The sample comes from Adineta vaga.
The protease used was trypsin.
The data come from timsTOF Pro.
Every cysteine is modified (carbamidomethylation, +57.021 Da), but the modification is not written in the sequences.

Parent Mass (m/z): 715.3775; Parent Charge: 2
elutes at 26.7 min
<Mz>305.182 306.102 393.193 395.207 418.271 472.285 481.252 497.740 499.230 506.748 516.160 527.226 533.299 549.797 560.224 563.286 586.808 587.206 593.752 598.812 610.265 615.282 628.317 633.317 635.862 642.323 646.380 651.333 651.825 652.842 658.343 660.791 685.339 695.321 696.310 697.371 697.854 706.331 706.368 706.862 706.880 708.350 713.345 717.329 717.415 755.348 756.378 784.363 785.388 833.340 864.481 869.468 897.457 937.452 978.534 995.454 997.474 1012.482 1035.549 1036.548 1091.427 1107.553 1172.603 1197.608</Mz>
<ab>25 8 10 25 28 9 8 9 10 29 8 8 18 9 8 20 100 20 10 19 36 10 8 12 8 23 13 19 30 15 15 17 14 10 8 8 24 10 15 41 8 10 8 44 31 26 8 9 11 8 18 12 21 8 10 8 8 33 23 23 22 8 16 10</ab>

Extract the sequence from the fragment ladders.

Precursor record: m/z 715.3775 | charge 2+ | neutral mass 1428.740 Da.

For the y series, read from the C-terminus and start from water plus a proton (19.018):
y 305.182: +286.164 = residues not identified by this step
y 418.271: +113.089 = L/I
y 533.299: +115.028 = D
y 646.380: +113.081 = L/I
y 717.415: +71.035 = A
y 864.481: +147.066 = F
y 978.534: +114.053 = N
y 1035.549: +57.015 = G
y 1172.603: +137.054 = H
Remaining mass between the last y ion and MH+: 257.14 = maybe E + K, or R + T; order not shown

Start at 1.007 (a proton) and follow the b series from the N-terminus:
b 395.207: +394.200 = residues not identified by this step
b 713.345: +318.138 = residues not identified by this step
b 784.363: +71.018 = A
b 897.457: +113.094 = L/I
b 1012.482: +115.025 = D

These steps get as far as <257.14>HGNFALDL<286.164>, leaving the gaps open. L is written for L/I.

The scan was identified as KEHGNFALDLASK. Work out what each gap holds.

The gap of 257.14 is KE, calculated 257.138.
The gap of 286.164 is ASK, calculated 286.164.
Total: 1428.736 Da calculated, 1428.740 Da from the precursor.

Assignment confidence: high
Annotation: 305.182 = y3 | 418.271 = y4 | 533.299 = y5 | 646.380 = y6 | 717.415 = y7 | 864.481 = y8 | 978.534 = y9 | 1035.549 = y10 | 1172.603 = y11 | 586.808 = y11++ | 651.333 = y12++ | 395.207 = b3 | 713.345 = b6 | 784.363 = b7 | 897.457 = b8 | 1012.482 = b9 | 506.748 = b9++ | 563.286 = b10++ | 598.812 = b11++ | 642.323 = b12++ | 481.252 = y9-NH3++ | 695.321 = b6-H2O | 696.310 = b6-NH3 | 995.454 = b9-NH3 | 497.740 = b9-H2O++ | 1107.553 = b10-H2O | 633.317 = b12-H2O++ | 685.339 = a6 | 756.378 = a7 | 869.468 = a8 | 706.368 = prec-H2O++ | 706.862 = prec-NH3++ | 1036.548 = y10 isotope